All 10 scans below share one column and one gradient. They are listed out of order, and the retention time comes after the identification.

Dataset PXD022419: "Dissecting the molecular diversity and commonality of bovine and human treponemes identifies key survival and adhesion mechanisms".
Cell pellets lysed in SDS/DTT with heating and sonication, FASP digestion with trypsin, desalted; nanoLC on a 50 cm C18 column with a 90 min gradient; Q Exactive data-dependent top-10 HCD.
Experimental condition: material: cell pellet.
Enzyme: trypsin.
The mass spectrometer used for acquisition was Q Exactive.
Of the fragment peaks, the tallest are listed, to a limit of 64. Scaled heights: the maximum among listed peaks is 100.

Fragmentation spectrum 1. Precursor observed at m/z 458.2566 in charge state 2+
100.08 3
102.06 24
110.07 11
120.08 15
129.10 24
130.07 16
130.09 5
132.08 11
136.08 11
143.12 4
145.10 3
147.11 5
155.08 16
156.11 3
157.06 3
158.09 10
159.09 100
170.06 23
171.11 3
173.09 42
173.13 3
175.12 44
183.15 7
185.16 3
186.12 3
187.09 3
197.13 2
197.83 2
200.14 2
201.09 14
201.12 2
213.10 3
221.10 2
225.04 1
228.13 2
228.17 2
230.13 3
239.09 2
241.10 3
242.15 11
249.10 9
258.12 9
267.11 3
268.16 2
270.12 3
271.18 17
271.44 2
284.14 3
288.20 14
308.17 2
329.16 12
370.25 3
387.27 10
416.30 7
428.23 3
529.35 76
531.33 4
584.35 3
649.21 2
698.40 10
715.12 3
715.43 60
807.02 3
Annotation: Imm-E = 102.06, AV-CO internal = 143.12, y1-NH3 = 158.09, Imm-W = 159.09, AV internal = 171.11, a2 = 173.09, y1 = 175.12, b2 = 201.09, WA-CO internal = 230.13, AAV internal = 242.15, WA internal = 258.12, y2-NH3 = 271.18, y2 = 288.20, WAA internal = 329.16, y3-NH3 = 370.25, y3 = 387.27, WAAV internal = 428.23, y5 = 529.35, y6-NH3 = 698.40, y6 = 715.43
Top candidate: AEWAAVIR - 99%
tR = 46.2 min

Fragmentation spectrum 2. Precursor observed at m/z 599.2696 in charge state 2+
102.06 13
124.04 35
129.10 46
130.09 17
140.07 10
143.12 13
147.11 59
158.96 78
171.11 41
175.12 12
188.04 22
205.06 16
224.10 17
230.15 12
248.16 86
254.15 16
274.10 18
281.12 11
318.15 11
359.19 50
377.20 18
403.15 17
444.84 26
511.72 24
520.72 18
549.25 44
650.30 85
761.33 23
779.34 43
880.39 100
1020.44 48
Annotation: Imm-E = 102.06, y1-H2O = 129.10, y1-NH3 = 130.09, a2 = 143.12, y1 = 147.11, b2 = 171.11, GM[Oxidation] internal = 205.06, y2-H2O = 230.15, y2 = 248.16, b3-CH4SO = 254.15, TGD internal = 274.10, b3 = 318.15, y3-H2O = 359.19, y3 = 377.20, ETGD internal = 403.15, y5 = 549.25, y6 = 650.30, y7-H2O = 761.33, y7 = 779.34, y8 = 880.39, y10-CH4SO = 1020.44
Top candidate: LGM[Oxidation]TETGDETK - 99%
tR = 18.3 min

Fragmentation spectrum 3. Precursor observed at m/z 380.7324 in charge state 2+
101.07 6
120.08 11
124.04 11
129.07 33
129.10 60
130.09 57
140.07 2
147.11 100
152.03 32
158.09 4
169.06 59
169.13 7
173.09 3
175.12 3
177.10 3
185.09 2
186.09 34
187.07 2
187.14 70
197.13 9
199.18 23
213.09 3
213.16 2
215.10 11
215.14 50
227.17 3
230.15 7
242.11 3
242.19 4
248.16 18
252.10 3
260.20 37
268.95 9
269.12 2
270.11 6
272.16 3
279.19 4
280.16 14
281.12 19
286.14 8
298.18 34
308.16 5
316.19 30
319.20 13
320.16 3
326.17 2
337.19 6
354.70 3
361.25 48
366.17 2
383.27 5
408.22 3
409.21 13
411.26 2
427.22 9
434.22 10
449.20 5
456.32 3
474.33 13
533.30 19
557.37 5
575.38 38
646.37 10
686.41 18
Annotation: Imm-Q = 101.07, y1-H2O = 129.10, y1-NH3 = 130.09, y1 = 147.11, a2 = 158.09, b2-NH3 = 169.06, b2 = 186.09, TL-CO internal = 187.14, TL-H2O internal = 197.13, TL internal = 215.14, y2-H2O = 242.19, y2 = 260.20, b3-H2O = 269.12, b3-NH3 = 270.11, y5-H2O²⁺ = 279.19, TLT-H2O internal = 298.18, TLT internal = 316.19, y3 = 361.25, y4-H2O = 456.32, y4 = 474.33, y5-H2O = 557.37, y5 = 575.38, y6-NH3 = 686.41
Top candidate: GQTLTIK - 99%
tR = 26.1 min

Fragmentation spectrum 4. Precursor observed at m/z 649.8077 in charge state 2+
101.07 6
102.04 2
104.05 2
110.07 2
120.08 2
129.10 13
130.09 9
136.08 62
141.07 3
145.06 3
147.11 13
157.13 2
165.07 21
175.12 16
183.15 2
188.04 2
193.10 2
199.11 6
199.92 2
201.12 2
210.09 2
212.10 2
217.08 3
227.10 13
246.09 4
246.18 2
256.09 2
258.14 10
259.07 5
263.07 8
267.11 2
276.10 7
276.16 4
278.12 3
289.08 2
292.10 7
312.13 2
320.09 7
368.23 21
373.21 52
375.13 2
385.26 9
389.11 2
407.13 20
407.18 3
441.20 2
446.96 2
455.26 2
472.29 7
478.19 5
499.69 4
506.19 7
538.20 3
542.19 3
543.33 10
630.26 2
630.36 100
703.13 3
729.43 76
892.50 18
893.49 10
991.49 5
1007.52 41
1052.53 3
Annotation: Imm-M = 104.05, Imm-Y = 136.08, b2 = 145.06, y1 = 175.12, VSA internal = 258.14, M[Oxidation]D internal = 263.07, b3 = 292.10, GM[Oxidation]D internal = 320.09, y3-NH3 = 368.23, y3 = 385.26, b4-H2O = 389.11, b4 = 407.13, y4-NH3 = 455.26, y4 = 472.29, b5-CH4SO = 506.19, y5 = 543.33, y6 = 630.36, y7 = 729.43, y8 = 892.50, y9 = 1007.52
Top candidate: SGM[Oxidation]DYVSASPLR - 99%
tR = 39.4 min

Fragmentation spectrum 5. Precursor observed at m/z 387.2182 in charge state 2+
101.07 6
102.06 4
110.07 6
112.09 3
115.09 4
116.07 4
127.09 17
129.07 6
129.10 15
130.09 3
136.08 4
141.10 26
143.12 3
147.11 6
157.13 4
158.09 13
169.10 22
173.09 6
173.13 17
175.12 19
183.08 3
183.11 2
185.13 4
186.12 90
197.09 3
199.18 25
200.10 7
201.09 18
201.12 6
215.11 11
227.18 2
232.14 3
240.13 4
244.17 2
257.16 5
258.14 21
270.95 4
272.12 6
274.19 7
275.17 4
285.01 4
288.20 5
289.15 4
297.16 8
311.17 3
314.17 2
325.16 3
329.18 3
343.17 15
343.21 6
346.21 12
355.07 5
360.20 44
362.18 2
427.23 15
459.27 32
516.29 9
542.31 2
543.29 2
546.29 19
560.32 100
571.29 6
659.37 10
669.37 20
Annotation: GA-CO internal = 101.07, Imm-R-NH3 = 112.09, GA internal = 129.07, y1-NH3 = 158.09, VT-CO internal = 173.13, y1 = 175.12, VT-H2O internal = 183.11, a2 = 186.12, b2-NH3 = 197.09, VT internal = 201.12, y2-NH3 = 215.11, y2 = 232.14, TVG-H2O internal = 240.13, TVG internal = 258.14, b3-H2O = 297.16, TVGA internal = 329.18, y4-NH3 = 343.17, y4 = 360.20, y5 = 459.27, y6-H2O = 542.31, y6-NH3 = 543.29, y6 = 560.32
Top candidate: NVTVGAGR - 99%
tR = 18.7 min

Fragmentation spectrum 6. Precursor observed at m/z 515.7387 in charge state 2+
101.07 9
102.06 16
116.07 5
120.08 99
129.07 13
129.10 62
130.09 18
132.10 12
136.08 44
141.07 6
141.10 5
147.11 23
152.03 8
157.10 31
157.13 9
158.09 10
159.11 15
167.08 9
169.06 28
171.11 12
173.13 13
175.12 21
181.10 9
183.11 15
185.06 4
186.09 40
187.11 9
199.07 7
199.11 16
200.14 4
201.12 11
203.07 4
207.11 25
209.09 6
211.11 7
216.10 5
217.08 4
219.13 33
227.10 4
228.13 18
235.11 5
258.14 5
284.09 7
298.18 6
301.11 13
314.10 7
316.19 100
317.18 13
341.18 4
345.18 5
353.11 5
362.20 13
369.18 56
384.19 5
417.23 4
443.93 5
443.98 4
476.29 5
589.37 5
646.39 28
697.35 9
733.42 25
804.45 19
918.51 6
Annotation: Imm-Q = 101.07, Imm-E = 102.06, y1 = 132.10, a2 = 158.09, b2-NH3 = 169.06, b2 = 186.09, y2-H2O = 201.12, y2 = 219.13, b3-NH3 = 284.09, y3-H2O = 298.18, b3 = 301.11, y3 = 316.19, y4 = 417.23
Top candidate: GQDSEPTPSL - 99%
tR = 41.4 min

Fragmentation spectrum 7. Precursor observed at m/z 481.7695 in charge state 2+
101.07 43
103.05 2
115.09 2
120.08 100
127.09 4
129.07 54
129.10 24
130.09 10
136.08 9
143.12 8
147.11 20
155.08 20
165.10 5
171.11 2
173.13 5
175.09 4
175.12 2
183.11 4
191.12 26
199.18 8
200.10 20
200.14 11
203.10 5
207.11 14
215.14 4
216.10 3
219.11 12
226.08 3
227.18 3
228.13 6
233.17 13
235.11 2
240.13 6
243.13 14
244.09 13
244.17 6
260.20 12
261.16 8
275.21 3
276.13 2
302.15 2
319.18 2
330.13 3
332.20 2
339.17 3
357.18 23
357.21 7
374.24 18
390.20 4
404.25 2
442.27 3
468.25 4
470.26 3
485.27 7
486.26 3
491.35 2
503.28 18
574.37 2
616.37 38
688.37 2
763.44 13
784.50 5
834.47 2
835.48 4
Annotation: Imm-F = 120.08, b2 = 129.07, y1-H2O = 129.10, y1-NH3 = 130.09, y1 = 147.11, AF-CO internal = 191.12, b3 = 200.10, NL-CO internal = 200.14, LE-CO internal = 215.14, EN-CO internal = 216.10, AF internal = 219.11, EN-H2O internal = 226.08, NL internal = 228.13, FL-CO internal = 233.17, LE internal = 243.13, EN internal = 244.09, y2 = 260.20, FL internal = 261.16, AFL internal = 332.20, LEN-H2O internal = 339.17, LEN internal = 357.18, y3-NH3 = 357.21, y3 = 374.24, FLE internal = 390.20, LENL internal = 470.26, y4-H2O = 485.27, y4-NH3 = 486.26, y4 = 503.28, y5 = 616.37, y6 = 763.44, y7 = 834.47
Top candidate: GAAFLENLK - 99%
tR = 47.9 min

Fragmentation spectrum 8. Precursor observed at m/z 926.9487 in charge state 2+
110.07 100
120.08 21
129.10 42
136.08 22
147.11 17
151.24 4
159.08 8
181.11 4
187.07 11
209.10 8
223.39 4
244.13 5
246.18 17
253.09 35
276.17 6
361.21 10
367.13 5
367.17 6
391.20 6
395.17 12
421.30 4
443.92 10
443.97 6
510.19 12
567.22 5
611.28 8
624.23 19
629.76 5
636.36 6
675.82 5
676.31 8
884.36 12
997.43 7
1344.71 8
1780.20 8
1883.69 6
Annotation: Imm-H = 110.07, Imm-F = 120.08, y1-H2O = 129.10, Imm-Y = 136.08, y1 = 147.11, a2 = 159.08, AH-CO internal = 181.11, b2 = 187.07, AH internal = 209.10, KD internal = 244.13, y2 = 246.18, HD internal = 253.09, FK internal = 276.17, y3 = 361.21, HDGG internal = 367.13, a4 = 367.17, FKD internal = 391.20, b4 = 395.17, b5 = 510.19, b6 = 567.22, b7 = 624.23, y5 = 636.36, b9 = 884.36, b10 = 997.43
Top candidate: DAAHDGGPYIGYFKDVK - 99%
tR = 47.6 min

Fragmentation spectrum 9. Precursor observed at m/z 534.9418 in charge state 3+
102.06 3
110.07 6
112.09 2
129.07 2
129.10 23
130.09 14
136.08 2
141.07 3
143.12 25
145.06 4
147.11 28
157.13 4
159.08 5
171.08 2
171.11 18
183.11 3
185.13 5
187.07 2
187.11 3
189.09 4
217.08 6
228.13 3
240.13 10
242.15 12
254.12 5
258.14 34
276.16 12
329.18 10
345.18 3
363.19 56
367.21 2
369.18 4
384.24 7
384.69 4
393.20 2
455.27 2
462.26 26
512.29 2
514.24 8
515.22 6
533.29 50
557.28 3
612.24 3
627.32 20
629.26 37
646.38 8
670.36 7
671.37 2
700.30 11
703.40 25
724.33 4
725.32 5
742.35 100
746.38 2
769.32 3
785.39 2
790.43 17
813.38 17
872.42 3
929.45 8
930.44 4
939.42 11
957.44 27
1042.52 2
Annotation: Imm-E = 102.06, Imm-R-NH3 = 112.09, AG internal = 129.07, y1-H2O = 129.10, y1-NH3 = 130.09, AS-H2O internal = 141.07, GL-CO internal = 143.12, SG internal = 145.06, y1 = 147.11, LA-CO internal = 157.13, AS internal = 159.08, GL internal = 171.11, LA internal = 185.13, DA internal = 187.07, VS internal = 187.11, SE-CO internal = 189.09, SE internal = 217.08, b2 = 228.13, GLA internal = 242.15, y2-H2O = 258.14, y2 = 276.16, ASGL internal = 329.18, y3-H2O = 345.18, y3 = 363.19, b3-NH3 = 367.21, b3 = 384.24, b4 = 455.27, y4 = 462.26, b5 = 512.29, y5 = 533.29, b6 = 627.32, y6 = 646.38, y7 = 703.40, b7-H2O = 724.33, b7-NH3 = 725.32, b7 = 742.35, a8 = 785.39, y8 = 790.43, b8 = 813.38, a10 = 929.45, b10-H2O = 939.42, b10 = 957.44
Top candidate: INRAGDDASGLAVSEK - 99%
tR = 27.6 min

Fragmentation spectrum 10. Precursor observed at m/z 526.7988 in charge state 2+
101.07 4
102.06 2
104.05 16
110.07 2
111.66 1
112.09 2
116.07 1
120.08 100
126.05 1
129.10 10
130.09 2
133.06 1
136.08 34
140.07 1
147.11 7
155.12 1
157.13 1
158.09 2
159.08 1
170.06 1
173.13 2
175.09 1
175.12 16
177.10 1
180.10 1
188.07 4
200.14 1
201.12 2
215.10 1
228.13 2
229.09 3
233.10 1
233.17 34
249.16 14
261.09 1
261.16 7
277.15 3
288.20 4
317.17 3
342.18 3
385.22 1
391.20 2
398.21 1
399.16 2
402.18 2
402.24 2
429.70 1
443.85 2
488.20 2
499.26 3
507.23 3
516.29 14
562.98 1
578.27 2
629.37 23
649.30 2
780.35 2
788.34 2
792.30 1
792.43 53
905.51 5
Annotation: Imm-R-NH3 = 112.09, Imm-F = 120.08, Imm-Y = 136.08, y1-NH3 = 158.09, y1 = 175.12, IN-CO internal = 200.14, IN internal = 228.13, NN internal = 229.09, a2 = 233.17, LY-CO internal = 249.16, b2 = 261.16, LY internal = 277.15, y2 = 288.20, INN internal = 342.18, y3-NH3 = 385.22, YIN internal = 391.20, y3 = 402.24, y4-NH3 = 499.26, y4 = 516.29, y5 = 629.37, y6 = 792.43, y7 = 905.51
Top candidate: FLYINNIR - 99%
tR = 51.5 min